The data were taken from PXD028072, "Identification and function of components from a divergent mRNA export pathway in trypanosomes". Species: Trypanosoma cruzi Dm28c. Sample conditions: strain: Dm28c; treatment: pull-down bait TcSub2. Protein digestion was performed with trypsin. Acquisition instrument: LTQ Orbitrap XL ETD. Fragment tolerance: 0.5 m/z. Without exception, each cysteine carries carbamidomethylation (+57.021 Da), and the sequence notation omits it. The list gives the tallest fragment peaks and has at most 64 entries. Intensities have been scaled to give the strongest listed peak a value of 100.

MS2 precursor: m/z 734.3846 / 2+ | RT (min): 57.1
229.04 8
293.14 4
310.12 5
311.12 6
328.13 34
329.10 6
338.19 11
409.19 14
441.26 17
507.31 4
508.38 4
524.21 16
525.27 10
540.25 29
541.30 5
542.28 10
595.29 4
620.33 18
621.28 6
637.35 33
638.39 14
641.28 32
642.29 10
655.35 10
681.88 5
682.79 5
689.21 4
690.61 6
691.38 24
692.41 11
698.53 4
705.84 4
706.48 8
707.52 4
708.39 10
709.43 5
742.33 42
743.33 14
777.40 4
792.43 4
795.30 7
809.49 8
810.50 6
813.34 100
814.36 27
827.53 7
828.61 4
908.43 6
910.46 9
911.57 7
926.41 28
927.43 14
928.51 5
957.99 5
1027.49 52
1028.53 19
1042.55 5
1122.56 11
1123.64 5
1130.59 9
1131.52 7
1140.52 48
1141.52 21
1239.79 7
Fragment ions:
338.19: y2
409.19: y3
540.25: y4
641.28: y5
742.33: y6
813.34: y7
926.41: y8
1027.49: y9
1140.52: y10
1239.79: y11
620.33: y11++
229.04: b2
328.13: b3
441.26: b4
542.28: b5
655.35: b6
827.53: b8
928.51: b9
1130.59: b11
795.30: y7-H2O
908.43: y8-H2O
1122.56: y10-H2O
310.12: b3-H2O
311.12: b3-NH3
524.21: b5-H2O
637.35: b6-H2O
708.39: b7-H2O
809.49: b8-H2O
910.46: b9-H2O
1042.55: b10-NH3
541.30: y4 M+1
638.39: b6-H2O M+1
642.29: y5 M+1
743.33: y6 M+1
814.36: y7 M+1
828.61: b8 M+1
927.43: y8 M+1
1028.53: y9 M+1
1131.52: b11 M+1
1141.52: y10 M+1
Sequence: NNVLTIATTMAYR [very high, 99%]
Chemical formula: C63H106N18O20S
Calculated mass: 1466.7551 Da
Mass error: -0.3 ppm
Order not shown by the fragments: Y12-R13